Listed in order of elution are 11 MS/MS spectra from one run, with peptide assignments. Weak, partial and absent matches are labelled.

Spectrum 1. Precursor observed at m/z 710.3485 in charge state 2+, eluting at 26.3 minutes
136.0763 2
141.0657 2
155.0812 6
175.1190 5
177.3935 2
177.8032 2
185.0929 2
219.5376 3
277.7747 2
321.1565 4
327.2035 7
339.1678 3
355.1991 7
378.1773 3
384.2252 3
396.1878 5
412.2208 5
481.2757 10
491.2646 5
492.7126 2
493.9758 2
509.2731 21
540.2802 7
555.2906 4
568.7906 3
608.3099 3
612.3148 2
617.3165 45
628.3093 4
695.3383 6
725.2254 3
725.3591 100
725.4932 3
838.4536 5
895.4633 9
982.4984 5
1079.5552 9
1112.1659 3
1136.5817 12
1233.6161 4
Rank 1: GEPGPSGLP[Oxidation]GPPGER (70%)
Explained peaks:
136.0763 2 <n/a>
141.0657 2 <n/a>
155.0812 6 <int PG>
175.1190 5 <y1>
177.3935 2 <n/a>
177.8032 2 <n/a>
185.0929 2 <int PS>
219.5376 3 <n/a>
277.7747 2 <n/a>
321.1565 4 <n/a>
327.2035 7 <n/a>
339.1678 3 <int PGPS>
355.1991 7 <int PSGL>
378.1773 3 <n/a>
384.2252 3 <n/a>
396.1878 5 <int PGPSG>
412.2208 5 <n/a>
481.2757 10 <n/a>
491.2646 5 <n/a>
492.7126 2 <n/a>
493.9758 2 <n/a>
509.2731 21 <int PGPSGL>
540.2802 7 <y11++>
555.2906 4 <y5>
568.7906 3 <y12++>
608.3099 3 <y13-H2O++>
612.3148 2 <y6>
617.3165 45 <y13++>
628.3093 4 <n/a>
695.3383 6 <b8>
725.2254 3 <n/a>
725.3591 100 <y7>
725.4932 3 <n/a>
838.4536 5 <y8>
895.4633 9 <y9>
982.4984 5 <y10>
1079.5552 9 <y11>
1112.1659 3 <n/a>
1136.5817 12 <y12>
1233.6161 4 <y13>

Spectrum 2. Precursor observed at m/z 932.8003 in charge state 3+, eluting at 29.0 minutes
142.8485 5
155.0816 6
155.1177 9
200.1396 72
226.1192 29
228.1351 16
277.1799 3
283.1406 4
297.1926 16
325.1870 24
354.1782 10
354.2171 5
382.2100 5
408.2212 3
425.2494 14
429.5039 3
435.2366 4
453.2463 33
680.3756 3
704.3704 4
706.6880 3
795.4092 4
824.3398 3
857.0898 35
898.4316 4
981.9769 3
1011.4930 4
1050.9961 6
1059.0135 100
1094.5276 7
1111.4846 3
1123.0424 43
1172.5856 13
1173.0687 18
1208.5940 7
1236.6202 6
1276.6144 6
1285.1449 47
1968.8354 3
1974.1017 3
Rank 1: [Carbamidomethyl]-GIPGAVGAPGPAGASGDRGEAGAAGPSGPAGPR (35%)
Explained peaks:
142.8485 5 <n/a>
155.0816 6 <int PG>
155.1177 9 <n/a>
200.1396 72 <a2>
226.1192 29 <int PGA>
228.1351 16 <b2>
277.1799 3 <n/a>
283.1406 4 <int GAPG>
297.1926 16 <a3>
325.1870 24 <b3>
354.1782 10 <n/a>
354.2171 5 <a4>
382.2100 5 <b4>
408.2212 3 <n/a>
425.2494 14 <a5>
429.5039 3 <n/a>
435.2366 4 <b5-H2O>
453.2463 33 <b5>
680.3756 3 <b8>
704.3704 4 <y16++>
706.6880 3 <n/a>
795.4092 4 <y9>
824.3398 3 <n/a>
857.0898 35 <y31+++>
898.4316 4 <n/a>
981.9769 3 <y23++>
1011.4930 4 <n/a>
1050.9961 6 <n/a>
1059.0135 100 <y25++>
1094.5276 7 <y26++>
1111.4846 3 <n/a>
1123.0424 43 <y27++>
1172.5856 13 <y28++>
1173.0687 18 <n/a>
1208.5940 7 <n/a>
1236.6202 6 <y30++>
1276.6144 6 <y31-NH3++>
1285.1449 47 <y31++>
1968.8354 3 <n/a>
1974.1017 3 <n/a>

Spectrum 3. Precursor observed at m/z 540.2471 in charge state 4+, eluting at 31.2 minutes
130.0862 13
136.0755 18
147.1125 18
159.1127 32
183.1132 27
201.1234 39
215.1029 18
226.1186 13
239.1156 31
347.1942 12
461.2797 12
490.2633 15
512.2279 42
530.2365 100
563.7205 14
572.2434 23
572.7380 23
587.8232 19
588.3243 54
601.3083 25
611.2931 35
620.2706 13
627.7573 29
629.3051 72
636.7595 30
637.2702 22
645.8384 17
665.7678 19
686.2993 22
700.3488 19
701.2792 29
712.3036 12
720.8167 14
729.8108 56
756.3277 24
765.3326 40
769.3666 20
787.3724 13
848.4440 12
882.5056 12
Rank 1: HTFSGVASVESSSGEAFHVGK, carrying a potassium ion in place of a proton (+37.956 Da) at an undetermined site (40%)
Explained peaks:
130.0862 13 <y1-NH3>
136.0755 18 <n/a>
147.1125 18 <y1>
159.1127 32 <n/a>
183.1132 27 <n/a>
201.1234 39 <n/a>
215.1029 18 <n/a>
226.1186 13 <n/a>
239.1156 31 <b2>
347.1942 12 <n/a>
461.2797 12 <n/a>
490.2633 15 <n/a>
512.2279 42 <b5-H2O>
530.2365 100 <b5>
563.7205 14 <n/a>
572.2434 23 <y11++>
572.7380 23 <n/a>
587.8232 19 <n/a>
588.3243 54 <n/a>
601.3083 25 <a6>
611.2931 35 <b6-H2O>
620.2706 13 <n/a>
627.7573 29 <y12-H2O++>
629.3051 72 <b6>
636.7595 30 <y12++>
637.2702 22 <n/a>
645.8384 17 <n/a>
665.7678 19 <n/a>
686.2993 22 <y13++>
700.3488 19 <b7>
701.2792 29 <n/a>
712.3036 12 <n/a>
720.8167 14 <y14-H2O++>
729.8108 56 <y14++>
756.3277 24 <y15-H2O++>
765.3326 40 <y15++>
769.3666 20 <b8-H2O>
787.3724 13 <b8>
848.4440 12 <n/a>
882.5056 12 <n/a>

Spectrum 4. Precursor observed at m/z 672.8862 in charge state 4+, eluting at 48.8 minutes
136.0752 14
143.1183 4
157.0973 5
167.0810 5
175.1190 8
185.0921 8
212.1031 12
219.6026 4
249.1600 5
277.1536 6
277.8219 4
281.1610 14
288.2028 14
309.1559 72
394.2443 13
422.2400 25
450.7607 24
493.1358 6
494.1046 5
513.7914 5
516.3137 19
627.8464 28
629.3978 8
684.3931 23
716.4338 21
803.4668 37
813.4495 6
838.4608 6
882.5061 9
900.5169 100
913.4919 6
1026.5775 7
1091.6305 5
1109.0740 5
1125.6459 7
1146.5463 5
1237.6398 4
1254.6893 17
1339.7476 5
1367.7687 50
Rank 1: LYISK[Carbamidomethyl]NHLVEIPPNLPSSLVELR (40%) or LYISKNH[Carbamidomethyl]LVEIPPNLPSSLVELR (25%) or [Carbamidomethyl]-LYISKNHLVEIPPNLPSSLVELR (5%)
The fragments leave the site open.
Explained peaks (best match):
136.0752 14 <Y immonium>
143.1183 4 <n/a>
157.0973 5 <int PS-CO>
167.0810 5 <int PS-H2O>
175.1190 8 <y1>
185.0921 8 <int PS>
212.1031 12 <int PN>
219.6026 4 <n/a>
249.1600 5 <a2>
277.1536 6 <b2>
277.8219 4 <n/a>
281.1610 14 <n/a>
288.2028 14 <y2>
309.1559 72 <int PPN>
394.2443 13 <n/a>
422.2400 25 <int IPPN>
450.7607 24 <y8++>
493.1358 6 <n/a>
494.1046 5 <n/a>
513.7914 5 <b8++>
516.3137 19 <y4>
627.8464 28 <b10++>
629.3978 8 <y5>
684.3931 23 <b11++>
716.4338 21 <y6>
803.4668 37 <y7>
813.4495 6 <n/a>
838.4608 6 <b14++>
882.5061 9 <y8-H2O>
900.5169 100 <y8>
913.4919 6 <b7>
1026.5775 7 <b8>
1091.6305 5 <n/a>
1109.0740 5 <n/a>
1125.6459 7 <b9>
1146.5463 5 <n/a>
1237.6398 4 <n/a>
1254.6893 17 <b10>
1339.7476 5 <n/a>
1367.7687 50 <b11>

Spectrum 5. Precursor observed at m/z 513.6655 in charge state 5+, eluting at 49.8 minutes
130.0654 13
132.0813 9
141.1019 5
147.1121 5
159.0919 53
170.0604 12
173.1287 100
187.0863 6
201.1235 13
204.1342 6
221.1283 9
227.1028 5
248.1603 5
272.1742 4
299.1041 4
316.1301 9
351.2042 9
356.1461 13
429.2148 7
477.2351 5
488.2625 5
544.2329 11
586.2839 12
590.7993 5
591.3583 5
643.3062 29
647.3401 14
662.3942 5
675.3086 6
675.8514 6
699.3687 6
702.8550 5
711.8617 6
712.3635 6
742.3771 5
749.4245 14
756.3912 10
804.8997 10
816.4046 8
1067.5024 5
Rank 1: TVGGK[Carbamidomethyl]EDVIWELLNHAQEHFGK (45%) or [Carbamidomethyl]-TVGGKEDVIWELLNHAQEHFGK (10%) or TVGGKE[Carbamidomethyl]DVIWELLNHAQEHFGK (5%) or TVGGKED[Carbamidomethyl]VIWELLNHAQEHFGK (5%)
The fragments leave the site open.
Explained peaks (best match):
130.0654 13 <n/a>
132.0813 9 <n/a>
141.1019 5 <n/a>
147.1121 5 <y1>
159.0919 53 <W immonium>
170.0604 12 <n/a>
173.1287 100 <a2>
187.0863 6 <n/a>
201.1235 13 <b2>
204.1342 6 <y2>
221.1283 9 <n/a>
227.1028 5 <n/a>
248.1603 5 <n/a>
272.1742 4 <n/a>
299.1041 4 <n/a>
316.1301 9 <int WE>
351.2042 9 <y3>
356.1461 13 <n/a>
429.2148 7 <int IWE>
477.2351 5 <y8++>
488.2625 5 <y4>
544.2329 11 <n/a>
586.2839 12 <n/a>
590.7993 5 <y10++>
591.3583 5 <n/a>
643.3062 29 <n/a>
647.3401 14 <y11++>
662.3942 5 <n/a>
675.3086 6 <n/a>
675.8514 6 <n/a>
699.3687 6 <n/a>
702.8550 5 <y12-H2O++>
711.8617 6 <y12++>
712.3635 6 <y12++ isotope>
742.3771 5 <n/a>
749.4245 14 <n/a>
756.3912 10 <n/a>
804.8997 10 <y13++>
816.4046 8 <y7>
1067.5024 5 <y9>

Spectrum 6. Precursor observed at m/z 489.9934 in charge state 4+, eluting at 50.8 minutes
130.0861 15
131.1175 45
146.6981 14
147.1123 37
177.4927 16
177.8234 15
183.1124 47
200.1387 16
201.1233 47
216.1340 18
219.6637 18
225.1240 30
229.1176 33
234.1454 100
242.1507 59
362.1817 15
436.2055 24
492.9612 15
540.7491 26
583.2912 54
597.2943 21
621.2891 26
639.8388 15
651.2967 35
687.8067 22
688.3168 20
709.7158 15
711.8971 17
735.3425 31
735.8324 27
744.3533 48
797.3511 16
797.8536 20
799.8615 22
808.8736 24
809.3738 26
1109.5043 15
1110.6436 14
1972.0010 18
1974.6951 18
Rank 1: LQVELDSVTGLLSQSDSK with a calcium ion in place of two protons (+37.947 Da) (unlocalised) (40%)
Explained peaks:
130.0861 15 <y1-NH3>
131.1175 45 <n/a>
146.6981 14 <n/a>
147.1123 37 <y1>
177.4927 16 <n/a>
177.8234 15 <n/a>
183.1124 47 <int VT-H2O>
200.1387 16 <n/a>
201.1233 47 <int VT>
216.1340 18 <y2-H2O>
219.6637 18 <n/a>
225.1240 30 <b2-NH3>
229.1176 33 <int VE>
234.1454 100 <y2>
242.1507 59 <b2>
362.1817 15 <n/a>
436.2055 24 <y4>
492.9612 15 <n/a>
540.7491 26 <n/a>
583.2912 54 <n/a>
597.2943 21 <n/a>
621.2891 26 <n/a>
639.8388 15 <n/a>
651.2967 35 <y6>
687.8067 22 <y13++>
688.3168 20 <n/a>
709.7158 15 <n/a>
711.8971 17 <n/a>
735.3425 31 <y14-H2O++>
735.8324 27 <y14-NH3++>
744.3533 48 <y14++>
797.3511 16 <n/a>
797.8536 20 <n/a>
799.8615 22 <y15-H2O++>
808.8736 24 <y15++>
809.3738 26 <y15++ isotope>
1109.5043 15 <n/a>
1110.6436 14 <n/a>
1972.0010 18 <n/a>
1974.6951 18 <n/a>

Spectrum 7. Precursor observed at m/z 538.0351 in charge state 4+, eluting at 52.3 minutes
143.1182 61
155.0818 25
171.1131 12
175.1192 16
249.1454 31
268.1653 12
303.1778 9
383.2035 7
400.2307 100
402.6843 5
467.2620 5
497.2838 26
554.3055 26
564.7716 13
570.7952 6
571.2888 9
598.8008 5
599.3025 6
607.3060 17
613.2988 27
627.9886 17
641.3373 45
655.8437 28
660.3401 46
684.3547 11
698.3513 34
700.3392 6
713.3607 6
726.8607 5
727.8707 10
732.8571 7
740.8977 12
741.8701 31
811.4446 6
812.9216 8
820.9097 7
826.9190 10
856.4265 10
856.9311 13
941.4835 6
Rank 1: GLPGIAGALGEPGPLGISGPPGAR + a calcium ion in place of two protons (+37.947 Da) (site open) (90%)
Explained peaks:
143.1182 61 <a2>
155.0818 25 <int PG>
171.1131 12 <b2>
175.1192 16 <y1>
249.1454 31 <y5++>
268.1653 12 <b3>
303.1778 9 <y3>
383.2035 7 <y4-NH3>
400.2307 100 <y4>
402.6843 5 <n/a>
467.2620 5 <int PGIAGA>
497.2838 26 <y5>
554.3055 26 <y6>
564.7716 13 <n/a>
570.7952 6 <n/a>
571.2888 9 <n/a>
598.8008 5 <n/a>
599.3025 6 <n/a>
607.3060 17 <n/a>
613.2988 27 <n/a>
627.9886 17 <n/a>
641.3373 45 <y7>
655.8437 28 <n/a>
660.3401 46 <n/a>
684.3547 11 <n/a>
698.3513 34 <n/a>
700.3392 6 <y15++>
713.3607 6 <n/a>
726.8607 5 <n/a>
727.8707 10 <n/a>
732.8571 7 <n/a>
740.8977 12 <n/a>
741.8701 31 <n/a>
811.4446 6 <y9>
812.9216 8 <n/a>
820.9097 7 <y18++>
826.9190 10 <n/a>
856.4265 10 <y19++>
856.9311 13 <y19++ isotope>
941.4835 6 <y21++>

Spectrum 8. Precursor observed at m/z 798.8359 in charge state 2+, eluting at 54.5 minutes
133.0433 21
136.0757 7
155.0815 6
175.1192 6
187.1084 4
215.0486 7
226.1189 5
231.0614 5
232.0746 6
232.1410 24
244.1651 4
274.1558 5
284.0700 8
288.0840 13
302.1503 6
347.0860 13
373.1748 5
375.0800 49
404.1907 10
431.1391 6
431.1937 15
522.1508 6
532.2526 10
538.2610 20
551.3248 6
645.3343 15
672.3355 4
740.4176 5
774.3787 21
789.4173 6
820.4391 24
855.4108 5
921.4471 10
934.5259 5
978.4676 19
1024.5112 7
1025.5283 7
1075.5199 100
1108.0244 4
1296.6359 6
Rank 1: C[Pyro-carbamidomethyl]AC[Carbamidomethyl]FPGFELQGDGR (75%)
Explained peaks:
133.0433 21 <C(cam) immonium>
136.0757 7 <n/a>
155.0815 6 <int PG>
175.1192 6 <y1>
187.1084 4 <n/a>
215.0486 7 <b2>
226.1189 5 <n/a>
231.0614 5 <n/a>
232.0746 6 <int AC[Carbamidomethyl]>
232.1410 24 <y2>
244.1651 4 <n/a>
274.1558 5 <n/a>
284.0700 8 <n/a>
288.0840 13 <n/a>
302.1503 6 <int FPG>
347.0860 13 <a3>
373.1748 5 <n/a>
375.0800 49 <b3>
404.1907 10 <y4>
431.1391 6 <n/a>
431.1937 15 <int PGFE>
522.1508 6 <b4>
532.2526 10 <y5>
538.2610 20 <y10++>
551.3248 6 <n/a>
645.3343 15 <y6>
672.3355 4 <int PGFELQ>
740.4176 5 <n/a>
774.3787 21 <y7>
789.4173 6 <n/a>
820.4391 24 <n/a>
855.4108 5 <n/a>
921.4471 10 <y8>
934.5259 5 <n/a>
978.4676 19 <y9>
1024.5112 7 <n/a>
1025.5283 7 <n/a>
1075.5199 100 <y10>
1108.0244 4 <n/a>
1296.6359 6 <n/a>

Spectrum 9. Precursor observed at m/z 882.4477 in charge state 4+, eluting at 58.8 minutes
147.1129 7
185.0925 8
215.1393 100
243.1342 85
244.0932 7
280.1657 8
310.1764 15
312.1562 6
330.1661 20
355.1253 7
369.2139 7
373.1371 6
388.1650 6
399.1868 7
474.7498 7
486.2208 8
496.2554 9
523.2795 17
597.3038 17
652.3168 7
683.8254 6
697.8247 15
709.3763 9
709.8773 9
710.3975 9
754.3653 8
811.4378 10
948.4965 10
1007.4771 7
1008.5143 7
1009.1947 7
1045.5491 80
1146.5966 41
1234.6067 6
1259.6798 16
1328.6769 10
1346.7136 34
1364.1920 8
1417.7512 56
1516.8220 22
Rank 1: IESSSPSLAN[Deamidated]GHTLDLNC[Carbamidomethyl]LVASLTPHTITWYK (75%) or IESSSPSLANGHTLDLN[Deamidated]C[Carbamidomethyl]LVASLTPHTITWYK (15%)
The fragments leave the site open.
Explained peaks (best match):
147.1129 7 <y1>
185.0925 8 <int SP>
215.1393 100 <a2>
243.1342 85 <b2>
244.0932 7 <int AN[Deamidated]G>
280.1657 8 <n/a>
310.1764 15 <y2>
312.1562 6 <b3-H2O>
330.1661 20 <b3>
355.1253 7 <n/a>
369.2139 7 <int PSLA>
373.1371 6 <n/a>
388.1650 6 <int LNC[Carbamidomethyl]>
399.1868 7 <b4-H2O>
474.7498 7 <y7++>
486.2208 8 <b5-H2O>
496.2554 9 <y3>
523.2795 17 <y8++>
597.3038 17 <y4>
652.3168 7 <n/a>
683.8254 6 <n/a>
697.8247 15 <n/a>
709.3763 9 <y12++>
709.8773 9 <y12++ isotope>
710.3975 9 <n/a>
754.3653 8 <n/a>
811.4378 10 <y6>
948.4965 10 <y7>
1007.4771 7 <n/a>
1008.5143 7 <y27+++>
1009.1947 7 <n/a>
1045.5491 80 <y8>
1146.5966 41 <y9>
1234.6067 6 <n/a>
1259.6798 16 <y10>
1328.6769 10 <n/a>
1346.7136 34 <y11>
1364.1920 8 <n/a>
1417.7512 56 <y12>
1516.8220 22 <y13>

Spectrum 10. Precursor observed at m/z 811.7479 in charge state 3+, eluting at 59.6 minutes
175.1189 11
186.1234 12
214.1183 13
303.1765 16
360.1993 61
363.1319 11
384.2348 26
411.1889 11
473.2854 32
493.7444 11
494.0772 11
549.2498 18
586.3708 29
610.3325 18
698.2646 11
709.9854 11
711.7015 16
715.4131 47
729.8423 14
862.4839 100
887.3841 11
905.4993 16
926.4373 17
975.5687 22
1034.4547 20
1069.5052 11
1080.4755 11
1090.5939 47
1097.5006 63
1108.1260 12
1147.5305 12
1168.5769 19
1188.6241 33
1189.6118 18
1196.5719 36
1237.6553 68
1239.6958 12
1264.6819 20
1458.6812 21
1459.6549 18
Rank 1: NRIPESGGDNGVFDIFELIGGAR (99%)
Calculated monoisotopic mass: 2432.2084 Da; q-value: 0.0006; Residues the ladder does not order: N1-I3, P4-E5, S6-D9, N10-G11, G21-A22
Explained peaks:
175.1189 11 <y1>
186.1234 12 <n/a>
214.1183 13 <n/a>
303.1765 16 <y3>
360.1993 61 <y4>
363.1319 11 <n/a>
384.2348 26 <b3>
411.1889 11 <n/a>
473.2854 32 <y5>
493.7444 11 <n/a>
494.0772 11 <n/a>
549.2498 18 <b11++>
586.3708 29 <y6>
610.3325 18 <b5>
698.2646 11 <n/a>
709.9854 11 <n/a>
711.7015 16 <n/a>
715.4131 47 <y7>
729.8423 14 <b14++>
862.4839 100 <y8>
887.3841 11 <n/a>
905.4993 16 <n/a>
926.4373 17 <b9>
975.5687 22 <y9>
1034.4547 20 <n/a>
1069.5052 11 <a11>
1080.4755 11 <b11-NH3>
1090.5939 47 <y10>
1097.5006 63 <b11>
1108.1260 12 <n/a>
1147.5305 12 <n/a>
1168.5769 19 <a12>
1188.6241 33 <n/a>
1189.6118 18 <n/a>
1196.5719 36 <b12>
1237.6553 68 <y11>
1239.6958 12 <n/a>
1264.6819 20 <n/a>
1458.6812 21 <b14>
1459.6549 18 <n/a>

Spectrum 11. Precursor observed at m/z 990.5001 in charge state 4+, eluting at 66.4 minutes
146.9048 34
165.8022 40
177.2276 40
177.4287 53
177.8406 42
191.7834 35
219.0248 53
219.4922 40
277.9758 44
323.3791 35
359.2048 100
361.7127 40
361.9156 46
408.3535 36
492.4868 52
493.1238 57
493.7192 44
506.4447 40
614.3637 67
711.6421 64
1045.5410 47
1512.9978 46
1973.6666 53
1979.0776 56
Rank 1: VTEELWQAALATLNPNPTDSC[Carbamidomethyl]PLYLNC[Carbamidomethyl]ATVAALPSR via the M+2 peak (55%)
Explained peaks:
146.9048 34 <n/a>
165.8022 40 <n/a>
177.2276 40 <n/a>
177.4287 53 <n/a>
177.8406 42 <n/a>
191.7834 35 <n/a>
219.0248 53 <n/a>
219.4922 40 <n/a>
277.9758 44 <n/a>
323.3791 35 <n/a>
359.2048 100 <y3>
361.7127 40 <n/a>
361.9156 46 <n/a>
408.3535 36 <n/a>
492.4868 52 <n/a>
493.1238 57 <n/a>
493.7192 44 <n/a>
506.4447 40 <n/a>
614.3637 67 <y6>
711.6421 64 <n/a>
1045.5410 47 <y10>
1512.9978 46 <n/a>
1973.6666 53 <n/a>
1979.0776 56 <n/a>

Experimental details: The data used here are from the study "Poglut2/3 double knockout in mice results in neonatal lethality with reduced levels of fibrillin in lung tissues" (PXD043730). Sample from Mus musculus. The protein sample was treated with trypsin for digestion. How were the spectra acquired? On Q Exactive, using HCD.